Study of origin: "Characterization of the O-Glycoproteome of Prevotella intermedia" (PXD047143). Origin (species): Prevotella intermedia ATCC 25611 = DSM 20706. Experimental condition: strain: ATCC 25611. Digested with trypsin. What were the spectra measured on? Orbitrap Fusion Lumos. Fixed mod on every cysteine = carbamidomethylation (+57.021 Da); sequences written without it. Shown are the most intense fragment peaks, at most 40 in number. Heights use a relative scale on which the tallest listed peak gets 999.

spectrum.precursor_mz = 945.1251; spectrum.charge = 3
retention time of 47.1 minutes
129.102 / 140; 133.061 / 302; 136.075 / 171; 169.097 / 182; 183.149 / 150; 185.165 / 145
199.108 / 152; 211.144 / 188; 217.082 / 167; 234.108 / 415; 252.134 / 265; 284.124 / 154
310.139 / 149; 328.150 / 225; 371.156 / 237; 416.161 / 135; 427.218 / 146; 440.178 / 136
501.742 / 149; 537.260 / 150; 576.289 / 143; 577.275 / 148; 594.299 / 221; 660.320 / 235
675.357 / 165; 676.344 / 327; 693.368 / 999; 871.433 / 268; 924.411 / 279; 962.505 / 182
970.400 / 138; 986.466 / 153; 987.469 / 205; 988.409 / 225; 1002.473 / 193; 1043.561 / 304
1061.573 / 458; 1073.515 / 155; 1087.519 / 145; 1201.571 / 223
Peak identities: y1 (133.061); y2 (234.108); y6 (660.320); b2 (211.144); b9 (871.433); b10 (1002.473); b11 (1073.515); b12 (1201.571); b19^2 (1087.519); y2-NH3 (217.082); a2 (183.149); internal-PET-H2O (310.139); internal-PET (328.150); internal-PTGC (416.161); internal-PETV (427.218); immonium Y (136.075)
Possible peptides:
  LPTGCVATAMAQVMYKHQWPETVTN	90%
Formula: C124H193N33O37S3 | Cleavages seen: 8 of 24 | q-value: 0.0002 | Precursor neutral mass: 2832.353 Da | Cleavage: one end was not made by the enzyme